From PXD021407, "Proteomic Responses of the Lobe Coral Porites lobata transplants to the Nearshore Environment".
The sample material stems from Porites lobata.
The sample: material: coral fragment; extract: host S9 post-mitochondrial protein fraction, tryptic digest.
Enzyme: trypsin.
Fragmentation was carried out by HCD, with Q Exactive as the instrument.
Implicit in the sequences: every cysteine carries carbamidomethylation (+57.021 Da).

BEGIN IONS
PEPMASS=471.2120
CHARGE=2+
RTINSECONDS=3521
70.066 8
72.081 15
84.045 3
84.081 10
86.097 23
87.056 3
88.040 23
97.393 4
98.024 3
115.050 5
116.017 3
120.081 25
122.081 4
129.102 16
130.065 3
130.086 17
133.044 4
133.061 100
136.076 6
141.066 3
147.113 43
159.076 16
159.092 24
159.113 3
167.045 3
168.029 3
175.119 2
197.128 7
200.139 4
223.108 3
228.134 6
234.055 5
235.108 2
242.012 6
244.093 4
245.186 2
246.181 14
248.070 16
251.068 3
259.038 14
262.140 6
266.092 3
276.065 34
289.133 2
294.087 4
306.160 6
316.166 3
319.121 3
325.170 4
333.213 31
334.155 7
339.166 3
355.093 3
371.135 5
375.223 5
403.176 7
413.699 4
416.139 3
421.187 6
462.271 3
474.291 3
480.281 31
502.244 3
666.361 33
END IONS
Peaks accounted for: {"y_1 +K": 147.11, "y_2 +V": 246.18, "y_3 +S": 333.21, "y_4 +F": 480.28, "y_5 +W": 666.36, "y_6(2+) +C": 413.70, "b_2 +DC": 276.07, "y_1-18": 129.10, "y_1-17": 130.09, "y_4-18": 462.27, "y_5-17(2+)": 325.17, "a_1": 88.04, "a_2": 248.07, "internal FS": 235.11, "internal WF-28": 306.16, "internal WF": 334.16, "internal WFS-18": 403.18, "internal WFS": 421.19, "imm(V)": 72.08, "imm(K-17)": 84.08, "imm(F)": 120.08, "imm(C(cam))": 133.04, "imm(W)": 159.09}
Top hit: DCWFSVK, probability 99%
Elemental formula: C43H60N10O12S | Cleavages seen: 6 of 6 | Protein: glutathione transferase (PLOB_00035254, A0ABN8SA42) | Position in protein: 44-50 | Measured neutral mass: 940.409 Da